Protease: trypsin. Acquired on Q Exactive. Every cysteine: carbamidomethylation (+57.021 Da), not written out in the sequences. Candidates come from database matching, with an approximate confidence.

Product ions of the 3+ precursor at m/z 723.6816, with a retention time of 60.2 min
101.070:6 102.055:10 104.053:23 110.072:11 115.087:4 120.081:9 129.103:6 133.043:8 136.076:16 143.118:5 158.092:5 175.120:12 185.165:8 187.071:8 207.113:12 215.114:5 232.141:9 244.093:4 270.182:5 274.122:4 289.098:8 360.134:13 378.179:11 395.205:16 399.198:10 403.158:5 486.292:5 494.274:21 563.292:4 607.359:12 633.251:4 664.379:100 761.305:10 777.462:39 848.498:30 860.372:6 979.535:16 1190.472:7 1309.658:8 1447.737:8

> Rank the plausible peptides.
1) AQCLCGAVSGGEMALGIVYGR, confident

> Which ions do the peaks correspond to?
175.120 y1 +R | 232.141 y2 +G | 395.205 y3 +Y | 494.274 y4 +V | 607.359 y5 +I | 664.379 y6 +G | 777.462 y7 +L | 848.498 y8 +A | 979.535 y9 +M | 1309.658 y13 | 360.134 b3 +AQC | 633.251 b5 +LC | 761.305 b7 +GA | 860.372 b8 +V | 158.092 y1-NH3 | 215.114 y2-NH3 | 378.179 y3-NH3 | 187.071 int. GE | 244.093 int. GGE | 270.182 int. GIV | 274.122 int. CL | 289.098 int. QC | 101.070 immonium Q | 102.055 immonium E | 104.053 immonium M | 133.043 immonium C(cam) | 136.076 immonium Y

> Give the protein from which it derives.
C_GCAxxG_C_C family protein (TPE_0928, S6A892, Treponema pedis), residues 60 to 80.